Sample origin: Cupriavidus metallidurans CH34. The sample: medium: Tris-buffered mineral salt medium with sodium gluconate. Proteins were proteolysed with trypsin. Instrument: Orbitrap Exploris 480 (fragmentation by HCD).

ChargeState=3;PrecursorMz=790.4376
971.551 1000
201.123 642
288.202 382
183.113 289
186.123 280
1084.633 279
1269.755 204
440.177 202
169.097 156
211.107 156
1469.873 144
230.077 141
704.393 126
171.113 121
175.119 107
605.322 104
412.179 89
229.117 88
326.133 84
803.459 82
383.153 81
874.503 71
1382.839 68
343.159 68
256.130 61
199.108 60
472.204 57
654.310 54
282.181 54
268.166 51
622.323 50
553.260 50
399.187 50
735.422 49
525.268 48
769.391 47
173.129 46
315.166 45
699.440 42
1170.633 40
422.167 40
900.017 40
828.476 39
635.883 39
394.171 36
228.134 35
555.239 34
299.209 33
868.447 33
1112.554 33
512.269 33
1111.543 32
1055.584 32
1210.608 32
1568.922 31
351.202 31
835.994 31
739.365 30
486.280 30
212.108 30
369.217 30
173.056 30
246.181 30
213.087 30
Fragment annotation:
y1 +R	175.12
y2 +L	288.20
y5 +TTD	605.32
y6 +V	704.39
y7 +V	803.46
y8 +A	874.50
y9 +P	971.55
y9^2	486.28
y10 +L	1084.63
y11 +K[+57.0215]	1269.76
y12 +I	1382.84
y13 +S	1469.87
y14 +V	1568.92
y16^2 +ET	900.02
b2 +EV	229.12
b2-H2O	211.11
b3-H2O	326.13
b4-H2O	383.15
b5-H2O	440.18
b6-H2O	553.26
a2	201.12
internal-PA	169.10
internal-GL	171.11
internal-DG	173.06
internal-GGL	228.13
internal-DGG	230.08
internal-PAV	268.17
internal-LPA	282.18
internal-IK[+57.0215]	299.21
internal-DGGL	343.16
Rank 1: EVDGGLETVSIK[+57.0215]LPAVVTTDLR (good)
Molecular formula: C103H177N27O36 | Theoretical neutral mass: 2368.2850 Da | Share of listed intensity explained: 71% | From protein: Electron transfer flavoprotein subunit beta (etfB, Q1LQF3) | Taxon: Cupriavidus metallidurans | Residues the ladder does not order: E1-V2, D3-L6, E7-T8, T18-D20